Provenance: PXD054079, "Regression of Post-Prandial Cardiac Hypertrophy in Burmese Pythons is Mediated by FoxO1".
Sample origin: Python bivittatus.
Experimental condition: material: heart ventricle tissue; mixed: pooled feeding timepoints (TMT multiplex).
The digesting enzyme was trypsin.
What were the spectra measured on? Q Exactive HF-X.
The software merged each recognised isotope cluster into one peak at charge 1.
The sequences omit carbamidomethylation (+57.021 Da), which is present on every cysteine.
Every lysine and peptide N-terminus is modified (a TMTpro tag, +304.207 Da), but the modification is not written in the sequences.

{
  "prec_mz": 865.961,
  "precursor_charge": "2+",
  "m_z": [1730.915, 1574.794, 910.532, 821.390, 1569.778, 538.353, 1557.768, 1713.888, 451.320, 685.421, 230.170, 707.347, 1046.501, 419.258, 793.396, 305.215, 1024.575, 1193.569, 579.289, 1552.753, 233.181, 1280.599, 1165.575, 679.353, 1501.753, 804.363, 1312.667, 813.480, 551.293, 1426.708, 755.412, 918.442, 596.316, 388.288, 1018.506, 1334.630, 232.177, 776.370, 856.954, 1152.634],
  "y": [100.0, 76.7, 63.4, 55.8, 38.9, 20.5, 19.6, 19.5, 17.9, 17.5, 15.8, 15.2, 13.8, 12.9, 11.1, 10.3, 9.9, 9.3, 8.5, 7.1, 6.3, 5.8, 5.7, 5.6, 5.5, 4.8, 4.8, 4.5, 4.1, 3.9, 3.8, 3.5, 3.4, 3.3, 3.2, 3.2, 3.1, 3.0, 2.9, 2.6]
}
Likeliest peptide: NCQNPQFSK
Chance of being right: 0.99
Not ruled out: -
Protein: Copine-3 (LOC103058767, A0A9F2Q4K8)
Protein positions: 928-936
Peak assignments:
cleaved tag 305.215
b1 419.258
y1 451.320
y2 538.353
a2 551.293
b2 579.289
a3 679.353
y3 685.421
b3 707.347
a4 793.396
b4-NH3 804.363
y4 813.480
b4 821.390
precursor-H2O 2+ 856.954
y5 910.532
b5 918.442
a6 1018.506
y6 1024.575
b6 1046.501
y7 1152.634
a7 1165.575
b7 1193.569
b8 1280.599
y8 1312.667
precursor 1730.915